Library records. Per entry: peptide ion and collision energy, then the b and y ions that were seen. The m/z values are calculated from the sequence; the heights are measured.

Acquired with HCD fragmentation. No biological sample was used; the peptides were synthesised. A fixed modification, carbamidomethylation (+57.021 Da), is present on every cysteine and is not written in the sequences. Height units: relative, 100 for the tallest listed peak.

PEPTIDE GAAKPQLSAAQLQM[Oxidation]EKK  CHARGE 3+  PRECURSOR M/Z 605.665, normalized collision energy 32
mz[129.066] = 24 "b2"
mz[147.113] = 23 "y1"
mz[200.103] = 25 "b3"
mz[275.208] = 31 "y2"
mz[277.158] = 9 "b6^2"
mz[328.198] = 8 "b4"
mz[333.700] = 13 "b7^2"
mz[377.216] = 28 "b8^2"
mz[396.718] = 15 "y6^2"
mz[412.735] = 15 "b9^2"
mz[425.251] = 5 "b5"
mz[448.253] = 18 "b10^2"
mz[460.747] = 10 "y7^2"
mz[496.266] = 21 "y8^2"
mz[512.283] = 8 "b11^2"
mz[531.784] = 9 "y9^2"
mz[551.286] = 22 "y4"
mz[553.309] = 44 "b6"
mz[568.825] = 4 "b12^2"
mz[575.300] = 9 "y10^2"
mz[631.842] = 5 "y11^2"
mz[632.854] = 2 "b13^2"
mz[666.393] = 29 "b7"
mz[679.344] = 36 "y5"
mz[695.872] = 5 "y12^2"
mz[706.372] = 2 "b14^2"
mz[744.398] = 100 "y13^2"
mz[753.425] = 22 "b8"
mz[792.428] = 48 "y6"
mz[808.445] = 9 "y14^2"
mz[824.462] = 36 "b9"
mz[843.964] = 8 "y15^2"
mz[895.500] = 22 "b10"
mz[920.487] = 23 "y7"
mz[991.524] = 20 "y8"
mz[1023.558] = 14 "b11"
mz[1062.561] = 11 "y9"
mz[1136.642] = 4 "b12"
mz[1149.593] = 14 "y10"
mz[1262.677] = 7 "y11"
mz[1264.701] = 3 "b13"

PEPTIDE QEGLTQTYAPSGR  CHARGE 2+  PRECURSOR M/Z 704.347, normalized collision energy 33
mz[175.119] = 7 "y1"
mz[232.140] = 4 "y2"
mz[258.108] = 25 "b2"
mz[315.130] = 23 "b3"
mz[319.172] = 5 "y3"
mz[416.225] = 100 "y4"
mz[428.214] = 7 "b4"
mz[487.262] = 58 "y5"
mz[529.262] = 4 "b5"
mz[650.326] = 54 "y6"
mz[751.373] = 68 "y7"
mz[879.432] = 41 "y8"
mz[980.480] = 60 "y9"
mz[1093.564] = 7 "y10"
mz[1150.585] = 38 "y11"
mz[1279.628] = 4 "y12"

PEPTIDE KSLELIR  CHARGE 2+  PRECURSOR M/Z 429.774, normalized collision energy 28
mz[175.119] = 9 "y1"
mz[216.134] = 4 "b2"
mz[288.203] = 2 "y2"
mz[329.218] = 2 "b3"
mz[401.287] = 8 "y3"
mz[530.330] = 13 "y4"
mz[571.345] = 2 "b5"
mz[643.414] = 33 "y5"
mz[684.429] = 2 "b6"
mz[730.446] = 100 "y6"

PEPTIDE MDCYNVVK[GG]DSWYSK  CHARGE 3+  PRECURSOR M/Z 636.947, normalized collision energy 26
mz[147.113] = 21 "y1"
mz[234.145] = 28 "y2"
mz[247.075] = 33 "b2"
mz[397.208] = 21 "y3"
mz[407.105] = 17 "b3"
mz[514.246] = 48 "y7^2"
mz[563.780] = 49 "y8^2"
mz[570.169] = 5 "b4"
mz[583.287] = 16 "y4"
mz[613.314] = 14 "y9^2"
mz[670.320] = 43 "y5"
mz[684.212] = 39 "b5"
mz[751.867] = 24 "y11^2"
mz[783.280] = 58 "b6"
mz[785.346] = 92 "y6"
mz[831.883] = 67 "y12^2"
mz[882.348] = 14 "b7"
mz[889.396] = 100 "y13^2"
mz[1027.484] = 96 "y7"
mz[1126.553] = 47 "y8"
mz[1225.621] = 9 "y9"
mz[1339.664] = 8 "y10"

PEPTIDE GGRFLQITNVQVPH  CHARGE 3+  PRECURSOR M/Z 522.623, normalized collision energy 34
mz[156.077] = 26 "y1"
mz[253.130] = 100 "y2"
mz[266.156] = 4 "b5^2"
mz[271.151] = 4 "b3"
mz[290.166] = 2 "y5^2"
mz[330.185] = 7 "b6^2"
mz[352.198] = 11 "y3"
mz[386.727] = 2 "b7^2"
mz[418.220] = 4 "b4"
mz[437.251] = 6 "b8^2"
mz[480.257] = 7 "y4"
mz[494.272] = 1 "b9^2"
mz[531.304] = 12 "b5"
mz[543.806] = 2 "b10^2"
mz[579.325] = 6 "y5"
mz[659.362] = 46 "b6"
mz[693.368] = 6 "y6"
mz[772.446] = 9 "b7"
mz[794.416] = 4 "y7"
mz[873.494] = 2 "b8"
mz[987.537] = 4 "b9"

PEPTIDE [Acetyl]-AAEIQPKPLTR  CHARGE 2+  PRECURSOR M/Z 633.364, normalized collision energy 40
mz[175.119] = 15 "y1"
mz[185.092] = 60 "b2"
mz[276.167] = 5 "y2"
mz[314.135] = 63 "b3"
mz[356.229] = 3 "y6^2"
mz[389.251] = 3 "y3"
mz[427.219] = 5 "b4"
mz[476.801] = 1 "y8^2"
mz[486.303] = 42 "y4"
mz[614.398] = 9 "y5"
mz[711.451] = 100 "y6"
mz[839.510] = 20 "y7"
mz[952.594] = 15 "y8"
mz[1081.636] = 4 "y9"
mz[1152.674] = 2 "y10"

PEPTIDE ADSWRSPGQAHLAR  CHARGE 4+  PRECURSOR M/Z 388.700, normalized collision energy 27
mz[175.119] = 12 "y1"
mz[187.071] = 12 "b2"
mz[246.156] = 9 "y2"
mz[248.653] = 17 "y4^2"
mz[284.172] = 8 "y5^2"
mz[348.201] = 1 "y6^2"
mz[359.240] = 27 "y3"
mz[364.872] = 6 "y10^3"
mz[376.712] = 3 "y7^2"
mz[425.238] = 9 "y8^2"
mz[426.899] = 16 "y11^3"
mz[455.909] = 100 "y12^3"
mz[468.754] = 4 "y9^2"
mz[494.252] = 76 "y13^3"
mz[496.299] = 27 "y4"
mz[546.805] = 4 "y10^2"
mz[567.336] = 20 "y5"
mz[639.844] = 9 "y11^2"
mz[695.395] = 1 "y6"
mz[752.416] = 5 "y7"
mz[985.449] = 4 "b9"

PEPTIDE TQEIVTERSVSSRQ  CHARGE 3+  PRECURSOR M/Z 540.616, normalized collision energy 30
mz[147.076] = 2 "y1"
mz[230.114] = 20 "b2"
mz[359.156] = 8 "b3"
mz[410.225] = 2 "y7^2"
mz[472.240] = 1 "b4"
mz[474.746] = 2 "y8^2"
mz[477.242] = 2 "y4"
mz[525.270] = 14 "y9^2"
mz[574.805] = 26 "y10^2"
mz[615.820] = 2 "b11^2"
mz[631.347] = 29 "y11^2"
mz[695.868] = 100 "y12^2"
mz[759.897] = 5 "y13^2"

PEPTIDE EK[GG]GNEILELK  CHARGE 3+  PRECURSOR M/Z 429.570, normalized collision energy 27
mz[147.113] = 14 "y1"
mz[251.665] = 4 "y4^2"
mz[260.197] = 33 "y2"
mz[308.207] = 2 "y5^2"
mz[336.651] = 2 "b5^2"
mz[372.188] = 3 "b2"
mz[389.239] = 14 "y3"
mz[429.750] = 3 "y7^2"
mz[502.324] = 100 "y4"
mz[543.252] = 5 "b4"
mz[615.408] = 19 "y5"
mz[672.295] = 35 "b5"
mz[785.379] = 4 "b6"
mz[915.515] = 1 "y8"

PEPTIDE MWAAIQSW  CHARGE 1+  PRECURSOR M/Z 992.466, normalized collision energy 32
mz[205.097] = 15 "y1"
mz[292.129] = 10 "y2"
mz[318.127] = 45 "b2"
mz[389.164] = 100 "b3"
mz[420.188] = 6 "y3"
mz[460.201] = 68 "b4"
mz[533.272] = 2 "y4"
mz[573.285] = 14 "b5"
mz[701.344] = 4 "b6"
mz[788.376] = 2 "b7"

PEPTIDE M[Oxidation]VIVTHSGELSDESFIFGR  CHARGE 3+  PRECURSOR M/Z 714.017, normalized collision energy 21
mz[232.140] = 12 "y2"
mz[247.111] = 33 "b2"
mz[360.195] = 24 "b3"
mz[379.209] = 29 "y3"
mz[459.264] = 6 "b4"
mz[485.737] = 24 "b9^2"
mz[492.293] = 31 "y4"
mz[529.251] = 8 "y9^2"
mz[542.279] = 17 "b10^2"
mz[585.795] = 20 "y10^2"
mz[639.361] = 32 "y5"
mz[643.308] = 34 "b12^2"
mz[707.830] = 32 "b13^2"
mz[726.393] = 39 "y6"
mz[751.346] = 25 "b14^2"
mz[824.880] = 10 "b15^2"
mz[841.394] = 14 "y15^2"
mz[855.436] = 24 "y7"
mz[881.422] = 10 "b16^2"
mz[890.929] = 40 "y16^2"
mz[947.471] = 100 "y17^2"
mz[970.466] = 43 "b9"
mz[1057.495] = 24 "y9"
mz[1083.550] = 10 "b10"
mz[1170.579] = 11 "y10"

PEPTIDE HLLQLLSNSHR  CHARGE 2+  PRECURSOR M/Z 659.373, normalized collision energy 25
mz[175.119] = 15 "y1"
mz[251.150] = 91 "b2"
mz[312.178] = 4 "y2"
mz[364.234] = 19 "b3"
mz[399.210] = 2 "y3"
mz[492.293] = 14 "b4"
mz[503.788] = 3 "b9^2"
mz[513.253] = 7 "y4"
mz[534.301] = 5 "y9^2"
mz[590.844] = 19 "y10^2"
mz[600.285] = 22 "y5"
mz[605.377] = 17 "b5"
mz[713.369] = 26 "y6"
mz[718.461] = 14 "b6"
mz[805.493] = 3 "b7"
mz[826.453] = 26 "y7"
mz[919.536] = 3 "b8"
mz[954.512] = 32 "y8"
mz[1006.568] = 2 "b9"
mz[1067.596] = 100 "y9"
mz[1143.627] = 4 "b10"
mz[1180.680] = 12 "y10"

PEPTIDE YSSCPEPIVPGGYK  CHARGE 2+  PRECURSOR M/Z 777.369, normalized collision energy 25
mz[251.103] = 10 "b2"
mz[338.135] = 2 "b3"
mz[415.742] = 4 "y8^2"
mz[424.219] = 2 "y4"
mz[498.165] = 16 "b4"
mz[521.272] = 70 "y5"
mz[528.790] = 18 "y10^2"
mz[595.218] = 2 "b5"
mz[608.805] = 19 "y11^2"
mz[620.340] = 9 "y6"
mz[652.321] = 6 "y12^2"
mz[695.837] = 2 "y13^2"
mz[724.261] = 7 "b6"
mz[830.477] = 47 "y8"
mz[934.398] = 2 "b8"
mz[959.520] = 5 "y9"
mz[1033.466] = 18 "b9"
mz[1056.572] = 100 "y10"
mz[1216.603] = 5 "y11"
mz[1303.635] = 6 "y12"
mz[1390.667] = 2 "y13"

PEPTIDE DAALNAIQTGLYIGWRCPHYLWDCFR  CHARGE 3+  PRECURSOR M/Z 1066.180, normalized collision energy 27
mz[175.119] = 20 "y1"
mz[187.071] = 32 "b2"
mz[258.108] = 100 "b3"
mz[371.193] = 27 "b4"
mz[482.218] = 34 "y3"
mz[556.273] = 56 "b6"
mz[669.357] = 22 "b7"
mz[898.463] = 12 "b9"
mz[926.912] = 20 "y13^2"
mz[952.478] = 10 "b17^2"
mz[1064.985] = 20 "y15^2"
mz[1150.038] = 22 "y17^2"
mz[1200.562] = 59 "y18^2"
mz[1264.591] = 56 "y19^2"
mz[1321.133] = 51 "y20^2"
mz[1356.652] = 24 "y21^2"
mz[1358.161] = 66 "b23^2"
mz[1413.673] = 29 "y22^2"